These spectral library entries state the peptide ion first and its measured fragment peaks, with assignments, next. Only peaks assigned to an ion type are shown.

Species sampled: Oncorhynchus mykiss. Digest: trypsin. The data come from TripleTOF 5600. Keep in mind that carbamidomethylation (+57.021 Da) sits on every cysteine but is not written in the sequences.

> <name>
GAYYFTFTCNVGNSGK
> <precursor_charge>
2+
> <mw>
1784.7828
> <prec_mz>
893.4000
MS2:
275.080;216 (internal-CN)
291.161;128 (y3)
292.126;700 (b3)
350.174;130 (internal-TFT)
405.209;216 (y4)
462.232;736 (y5)
675.352;272 (y7)
835.375;513 (y8)
936.418;530 (y9)
1065.468;201 (y10-H2O)
1083.495;527 (y10)
1166.529;128 (y11-H2O)
1167.513;257 (y11-NH3)
1184.542;999 (y11)
1331.607;780 (y12)
ID confidence: 0.99